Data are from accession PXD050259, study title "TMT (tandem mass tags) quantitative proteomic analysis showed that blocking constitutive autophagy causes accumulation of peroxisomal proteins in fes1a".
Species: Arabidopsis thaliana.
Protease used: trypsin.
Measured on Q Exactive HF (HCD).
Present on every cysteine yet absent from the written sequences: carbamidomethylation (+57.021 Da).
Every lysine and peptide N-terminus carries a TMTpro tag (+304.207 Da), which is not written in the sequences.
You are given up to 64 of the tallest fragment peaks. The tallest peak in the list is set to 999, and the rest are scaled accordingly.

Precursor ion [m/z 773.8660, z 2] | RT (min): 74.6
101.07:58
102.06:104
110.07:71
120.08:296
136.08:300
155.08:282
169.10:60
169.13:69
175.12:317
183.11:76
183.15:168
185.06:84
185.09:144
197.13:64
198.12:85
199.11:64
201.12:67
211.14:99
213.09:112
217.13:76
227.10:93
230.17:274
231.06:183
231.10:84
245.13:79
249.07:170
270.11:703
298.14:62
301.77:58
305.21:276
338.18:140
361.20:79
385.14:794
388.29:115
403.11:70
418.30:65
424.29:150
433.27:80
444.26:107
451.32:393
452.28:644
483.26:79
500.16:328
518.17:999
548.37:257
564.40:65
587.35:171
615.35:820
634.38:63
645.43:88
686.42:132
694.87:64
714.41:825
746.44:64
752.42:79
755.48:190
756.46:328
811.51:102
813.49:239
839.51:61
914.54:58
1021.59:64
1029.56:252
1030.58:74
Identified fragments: imm. F at 120.08, imm. Y at 136.08, internal PG at 155.08, internal VT-H2O at 183.11, internal DP-CO at 185.09, internal VT at 201.12, internal DP at 213.09, y2-H2O at 231.06, y2 at 249.07, internal DPG at 270.11, whole tag at 305.21, internal DPGD at 385.14, y4-H2O at 403.11, a1 at 424.29, b1 at 452.28, y5-H2O at 500.16, y5 at 518.17, a2 at 587.35, b2 at 615.35, a3 at 686.42, b3 at 714.41, b4 at 813.49, b6 at 1029.56
Putative peptide: FYVVTDPGDDD
How sure: confident, 99%
Modified residues: only the fixed ones | Precursor error: +1.0 ppm | Intensity explained: 64% | Bond coverage: 6 of 10 | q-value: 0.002 | Observed mass: 1545.717 Da | Order not fixed by the main ion series: T5-D6, P7-D9